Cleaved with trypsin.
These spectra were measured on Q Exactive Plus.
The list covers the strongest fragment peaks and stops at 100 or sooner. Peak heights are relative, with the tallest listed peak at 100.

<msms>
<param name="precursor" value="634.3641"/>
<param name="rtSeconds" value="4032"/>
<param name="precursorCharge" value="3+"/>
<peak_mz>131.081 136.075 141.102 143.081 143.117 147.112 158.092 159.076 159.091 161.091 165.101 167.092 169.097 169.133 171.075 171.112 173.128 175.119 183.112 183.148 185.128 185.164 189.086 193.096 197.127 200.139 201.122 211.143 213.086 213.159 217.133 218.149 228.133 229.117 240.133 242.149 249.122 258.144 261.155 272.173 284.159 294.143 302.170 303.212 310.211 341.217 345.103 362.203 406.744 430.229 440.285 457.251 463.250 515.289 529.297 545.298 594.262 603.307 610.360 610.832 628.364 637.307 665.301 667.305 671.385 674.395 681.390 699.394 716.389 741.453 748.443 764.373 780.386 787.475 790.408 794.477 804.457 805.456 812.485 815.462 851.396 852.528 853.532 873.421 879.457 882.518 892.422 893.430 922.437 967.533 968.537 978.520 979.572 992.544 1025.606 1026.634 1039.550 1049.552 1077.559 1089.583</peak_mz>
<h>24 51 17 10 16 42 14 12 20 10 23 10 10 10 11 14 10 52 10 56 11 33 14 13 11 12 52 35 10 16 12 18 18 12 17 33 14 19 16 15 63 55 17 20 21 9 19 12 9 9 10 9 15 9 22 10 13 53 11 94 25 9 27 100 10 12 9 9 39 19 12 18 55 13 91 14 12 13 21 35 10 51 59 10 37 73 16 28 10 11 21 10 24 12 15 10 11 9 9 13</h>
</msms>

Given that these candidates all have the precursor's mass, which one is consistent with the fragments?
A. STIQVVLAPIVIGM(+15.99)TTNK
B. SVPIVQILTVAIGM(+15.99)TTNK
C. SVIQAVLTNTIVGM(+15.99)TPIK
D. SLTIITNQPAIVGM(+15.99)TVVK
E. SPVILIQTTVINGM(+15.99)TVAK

STIQVVLAPIVIGM(+15.99)TTNK, listed as A.

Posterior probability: 0.99
Ion assignments:
y1	147.112
y2	261.155
y2^2	131.081
y3	362.203
y4	463.250
y6	667.305
y7	780.386
y8	879.457
y9	992.544
y10	1089.583
y10^2	545.298
b2	189.086
b3	302.170
b4	430.229
b5	529.297
b6	628.364
b7	741.453
b8	812.485
y6-CH4SO	603.307
y7-CH4SO	716.389
y8-CH4SO	815.462
b2-H2O	171.075
b3-H2O	284.159
b6-H2O	610.360
b8-H2O	794.477
a2	161.091
internal-PIV	310.211
internal-IQV	341.217
internal-IQVV	440.285